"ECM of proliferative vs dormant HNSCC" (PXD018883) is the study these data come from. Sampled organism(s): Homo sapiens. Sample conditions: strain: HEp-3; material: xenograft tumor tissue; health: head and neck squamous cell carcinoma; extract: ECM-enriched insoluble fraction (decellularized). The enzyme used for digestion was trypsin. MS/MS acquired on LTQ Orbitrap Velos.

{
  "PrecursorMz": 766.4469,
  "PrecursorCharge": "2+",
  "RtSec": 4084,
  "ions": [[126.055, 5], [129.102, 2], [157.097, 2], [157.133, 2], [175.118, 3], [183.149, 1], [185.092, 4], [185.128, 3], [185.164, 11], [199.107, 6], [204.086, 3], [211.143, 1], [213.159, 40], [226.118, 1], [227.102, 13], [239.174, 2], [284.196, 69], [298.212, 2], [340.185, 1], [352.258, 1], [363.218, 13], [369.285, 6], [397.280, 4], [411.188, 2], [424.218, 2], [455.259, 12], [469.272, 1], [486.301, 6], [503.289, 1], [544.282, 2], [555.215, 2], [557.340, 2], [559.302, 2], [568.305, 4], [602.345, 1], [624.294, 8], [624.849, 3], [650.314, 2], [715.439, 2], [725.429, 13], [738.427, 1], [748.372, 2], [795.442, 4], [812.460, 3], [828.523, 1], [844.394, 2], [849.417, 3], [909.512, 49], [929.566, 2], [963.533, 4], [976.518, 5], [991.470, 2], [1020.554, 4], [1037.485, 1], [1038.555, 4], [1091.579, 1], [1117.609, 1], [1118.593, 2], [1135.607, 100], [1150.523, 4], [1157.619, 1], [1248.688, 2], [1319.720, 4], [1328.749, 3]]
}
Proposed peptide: VLALPEPSPAAPTLR
Conf.: 99%
PTMs: none
Chemical formula: C70H118N18O20
Calculated monoisotopic mass: 1530.8770 Da
Bonds covered: 10 of 14
Taxon: Homo sapiens
Neutral mass: 1530.879 Da
Fragment ions: 157.097 is internal-PS-CO, 157.133 is internal-LA-CO, 175.118 is y1+, 183.149 is internal-LP-CO, 185.092 is internal-PS, 185.128 is internal-LA, 185.164 is a2+, 199.107 is internal-PT, 211.143 is internal-LP, 213.159 is b2+, 227.102 is internal-PE, 284.196 is b3+, 298.212 is internal-LAL, 340.185 is internal-LPE, 363.218 is y7++, 369.285 is a4+, 397.280 is b4+, 411.188 is internal-PEPS, 424.218 is internal-PSPAA, 455.259 is y9++, 469.272 is y4-NH3+, 486.301 is y4+, 557.340 is y5+, 559.302 is y11-H2O++, 568.305 is y11++, 624.849 is y12++, 725.429 is y7+, 812.460 is y8+, 909.512 is y9+, 1038.555 is y10+, 1135.607 is y11+, 1248.688 is y12+, 1319.720 is y13+